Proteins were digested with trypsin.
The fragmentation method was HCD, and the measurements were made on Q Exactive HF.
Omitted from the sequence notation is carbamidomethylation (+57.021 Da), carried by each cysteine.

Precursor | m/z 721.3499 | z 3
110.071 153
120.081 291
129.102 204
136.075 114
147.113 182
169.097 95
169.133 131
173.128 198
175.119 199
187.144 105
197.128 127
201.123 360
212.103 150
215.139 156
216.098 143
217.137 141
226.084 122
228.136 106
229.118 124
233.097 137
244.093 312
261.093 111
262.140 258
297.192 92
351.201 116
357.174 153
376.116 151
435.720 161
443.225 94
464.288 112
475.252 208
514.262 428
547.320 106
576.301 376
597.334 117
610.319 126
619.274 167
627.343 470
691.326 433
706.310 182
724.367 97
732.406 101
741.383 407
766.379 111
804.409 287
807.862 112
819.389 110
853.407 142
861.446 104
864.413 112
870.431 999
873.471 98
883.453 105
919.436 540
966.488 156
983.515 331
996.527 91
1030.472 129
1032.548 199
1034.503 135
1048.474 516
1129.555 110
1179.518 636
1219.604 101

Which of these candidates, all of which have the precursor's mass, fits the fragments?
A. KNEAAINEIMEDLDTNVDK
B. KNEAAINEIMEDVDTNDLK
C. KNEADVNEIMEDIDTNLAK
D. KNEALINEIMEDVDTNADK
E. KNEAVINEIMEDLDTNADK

A, that is, KNEAAINEIMEDLDTNVDK. Number of matched b and y ions: 16 for A, 12 for B, 2 for C, 3 for D and 3 for E.

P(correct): 99%
Assignments: 129.102 [y1-H2O] | 147.113 [y1] | 201.123 [int DL-CO] | 216.098 [int TN] | 226.084 [int NE-H2O] | 228.136 [int IN] | 229.118 [int DL] | 233.097 [int ME-CO] | 244.093 [int NE] | 261.093 [int ME] | 262.140 [y2] | 376.116 [int MED] | 435.720 [b8^2] | 443.225 [b4] | 475.252 [y4] | 514.262 [b5] | 576.301 [y5] | 610.319 [b6-NH3] | 627.343 [b6] | 691.326 [y6] | 724.367 [b7-NH3] | 741.383 [b7] | 804.409 [y7] | 853.407 [b8-NH3] | 870.431 [b8] | 919.436 [y8] | 966.488 [b9-NH3] | 983.515 [b9] | 1030.472 [y9-H2O] | 1048.474 [y9] | 1179.518 [y10]